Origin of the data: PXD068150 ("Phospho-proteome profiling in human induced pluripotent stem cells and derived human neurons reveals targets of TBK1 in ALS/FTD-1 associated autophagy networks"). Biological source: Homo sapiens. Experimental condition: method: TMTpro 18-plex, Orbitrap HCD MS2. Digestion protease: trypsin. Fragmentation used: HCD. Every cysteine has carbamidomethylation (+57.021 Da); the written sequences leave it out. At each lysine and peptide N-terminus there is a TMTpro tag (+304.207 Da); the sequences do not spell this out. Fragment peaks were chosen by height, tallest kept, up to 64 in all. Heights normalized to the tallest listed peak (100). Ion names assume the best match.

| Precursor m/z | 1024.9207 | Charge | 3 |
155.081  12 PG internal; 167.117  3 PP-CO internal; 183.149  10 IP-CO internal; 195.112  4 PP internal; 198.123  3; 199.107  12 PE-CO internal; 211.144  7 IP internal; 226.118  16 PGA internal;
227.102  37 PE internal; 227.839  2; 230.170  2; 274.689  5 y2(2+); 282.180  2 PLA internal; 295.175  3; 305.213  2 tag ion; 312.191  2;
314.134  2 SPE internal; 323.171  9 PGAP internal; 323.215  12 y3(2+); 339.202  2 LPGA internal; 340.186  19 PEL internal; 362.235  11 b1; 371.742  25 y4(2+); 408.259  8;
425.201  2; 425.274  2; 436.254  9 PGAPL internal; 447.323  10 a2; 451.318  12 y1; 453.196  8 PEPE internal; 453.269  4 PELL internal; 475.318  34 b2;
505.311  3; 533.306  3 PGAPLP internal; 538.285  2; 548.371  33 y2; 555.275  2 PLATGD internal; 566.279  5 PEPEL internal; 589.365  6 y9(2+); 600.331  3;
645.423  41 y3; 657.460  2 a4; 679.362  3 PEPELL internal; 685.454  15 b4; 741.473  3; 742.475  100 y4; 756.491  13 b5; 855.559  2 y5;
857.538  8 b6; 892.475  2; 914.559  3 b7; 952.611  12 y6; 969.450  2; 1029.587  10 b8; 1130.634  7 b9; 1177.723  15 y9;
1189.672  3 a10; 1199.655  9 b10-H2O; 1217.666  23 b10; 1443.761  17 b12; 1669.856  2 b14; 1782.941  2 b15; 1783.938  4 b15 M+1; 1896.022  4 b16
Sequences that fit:
1. GIPLATGDTSPEPELLPGAPLPPPK [99%]
Chemical formula: C129[13C]14H232N28[15N]4O41; Calculated mass: 3071.7404 Da; Error: -0.0 ppm; Share of listed intensity explained: 94%; Bonds covered: 19 of 24; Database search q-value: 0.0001; Taxon: Homo sapiens; Observed mass: 3071.740 Da; Order not shown by the fragments: P3-L4, P11-E12, P13-E14, P17-A19